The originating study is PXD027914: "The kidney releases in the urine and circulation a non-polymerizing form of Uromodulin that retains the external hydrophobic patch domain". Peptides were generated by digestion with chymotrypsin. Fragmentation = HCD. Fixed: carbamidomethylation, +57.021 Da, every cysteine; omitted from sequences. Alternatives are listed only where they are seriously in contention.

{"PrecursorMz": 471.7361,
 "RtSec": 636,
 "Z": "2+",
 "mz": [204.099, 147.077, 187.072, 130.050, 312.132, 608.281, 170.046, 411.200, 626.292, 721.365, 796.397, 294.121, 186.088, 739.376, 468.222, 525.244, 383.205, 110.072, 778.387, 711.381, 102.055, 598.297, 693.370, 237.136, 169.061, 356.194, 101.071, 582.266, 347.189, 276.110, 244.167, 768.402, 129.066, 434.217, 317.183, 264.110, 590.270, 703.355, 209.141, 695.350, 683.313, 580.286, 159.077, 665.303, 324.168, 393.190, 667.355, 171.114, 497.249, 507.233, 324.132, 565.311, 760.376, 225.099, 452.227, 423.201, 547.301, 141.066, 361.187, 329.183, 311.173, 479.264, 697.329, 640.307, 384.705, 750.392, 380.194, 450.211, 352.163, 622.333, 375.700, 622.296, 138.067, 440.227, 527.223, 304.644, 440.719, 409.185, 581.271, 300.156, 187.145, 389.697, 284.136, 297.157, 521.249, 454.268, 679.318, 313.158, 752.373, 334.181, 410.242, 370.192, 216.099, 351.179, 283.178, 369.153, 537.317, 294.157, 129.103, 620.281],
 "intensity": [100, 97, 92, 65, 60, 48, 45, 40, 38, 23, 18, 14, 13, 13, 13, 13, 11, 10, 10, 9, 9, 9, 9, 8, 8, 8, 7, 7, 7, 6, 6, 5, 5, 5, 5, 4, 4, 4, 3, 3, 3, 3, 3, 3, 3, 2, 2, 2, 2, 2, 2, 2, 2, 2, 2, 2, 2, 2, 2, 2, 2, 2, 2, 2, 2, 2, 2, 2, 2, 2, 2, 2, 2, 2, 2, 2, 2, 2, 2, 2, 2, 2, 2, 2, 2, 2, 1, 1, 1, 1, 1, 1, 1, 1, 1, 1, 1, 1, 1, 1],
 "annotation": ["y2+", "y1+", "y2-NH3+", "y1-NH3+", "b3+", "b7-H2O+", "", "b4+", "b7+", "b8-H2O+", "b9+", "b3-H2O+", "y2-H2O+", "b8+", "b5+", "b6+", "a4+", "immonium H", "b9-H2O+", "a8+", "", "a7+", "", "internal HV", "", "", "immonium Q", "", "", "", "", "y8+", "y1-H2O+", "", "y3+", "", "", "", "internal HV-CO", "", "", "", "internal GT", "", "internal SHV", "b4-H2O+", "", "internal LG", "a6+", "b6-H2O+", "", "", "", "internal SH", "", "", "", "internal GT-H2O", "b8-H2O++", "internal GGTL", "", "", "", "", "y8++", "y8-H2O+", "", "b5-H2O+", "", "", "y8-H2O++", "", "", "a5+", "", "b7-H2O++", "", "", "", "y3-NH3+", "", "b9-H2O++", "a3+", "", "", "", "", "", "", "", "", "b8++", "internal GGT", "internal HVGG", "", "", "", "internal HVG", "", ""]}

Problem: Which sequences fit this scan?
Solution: SSHVGGTLGQ (very high)